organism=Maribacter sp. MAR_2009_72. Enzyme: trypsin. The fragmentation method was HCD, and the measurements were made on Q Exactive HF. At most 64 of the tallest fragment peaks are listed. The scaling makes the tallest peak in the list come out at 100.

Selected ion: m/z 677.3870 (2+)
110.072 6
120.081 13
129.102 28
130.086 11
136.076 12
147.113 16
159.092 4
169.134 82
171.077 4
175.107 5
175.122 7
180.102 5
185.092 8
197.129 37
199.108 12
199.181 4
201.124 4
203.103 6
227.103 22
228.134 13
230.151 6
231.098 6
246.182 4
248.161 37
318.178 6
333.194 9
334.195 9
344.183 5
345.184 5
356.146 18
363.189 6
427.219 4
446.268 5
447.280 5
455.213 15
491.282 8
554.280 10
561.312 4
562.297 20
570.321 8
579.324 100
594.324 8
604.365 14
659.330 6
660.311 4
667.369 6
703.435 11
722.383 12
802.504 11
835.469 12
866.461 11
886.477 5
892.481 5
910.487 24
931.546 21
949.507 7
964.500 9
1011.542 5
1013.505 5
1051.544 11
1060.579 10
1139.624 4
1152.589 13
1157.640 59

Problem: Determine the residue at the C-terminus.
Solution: Lysine, K.

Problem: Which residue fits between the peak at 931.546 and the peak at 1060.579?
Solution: Observed 129.033, residue mass 129.043, matched to glutamate (E).

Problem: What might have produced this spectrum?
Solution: PVPEEVVLKDTK, very high

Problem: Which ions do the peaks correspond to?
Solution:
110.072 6 ?
120.081 13 ?
129.102 28 y1-H2O+
130.086 11 y1-NH3+
136.076 12 ?
147.113 16 y1+
159.092 4 ?
169.134 82 a2+
171.077 4 ?
175.107 5 ?
175.122 7 ?
180.102 5 ?
185.092 8 ?
197.129 37 b2+
199.108 12 internal PE-CO
199.181 4 ?
201.124 4 ?
203.103 6 ?
227.103 22 internal PE
228.134 13 ?
230.151 6 y2-H2O+
231.098 6 ?
246.182 4 ?
248.161 37 y2+
318.178 6 ?
333.194 9 ?
334.195 9 ?
344.183 5 ?
345.184 5 ?
356.146 18 internal PEE
363.189 6 y3+
427.219 4 ?
446.268 5 ?
447.280 5 ?
455.213 15 internal VPEE
491.282 8 y4+
554.280 10 internal PEEVV
561.312 4 ?
562.297 20 ?
570.321 8 y10-H2O++
579.324 100 y10++
594.324 8 ?
604.365 14 y5+
659.330 6 ?
660.311 4 ?
667.369 6 internal PEEVVL
703.435 11 y6+
722.383 12 ?
802.504 11 y7+
835.469 12 ?
866.461 11 ?
886.477 5 ?
892.481 5 ?
910.487 24 ?
931.546 21 y8+
949.507 7 ?
964.500 9 ?
1011.542 5 ?
1013.505 5 ?
1051.544 11 ?
1060.579 10 y9+
1139.624 4 y10-H2O+
1152.589 13 ?
1157.640 59 y10+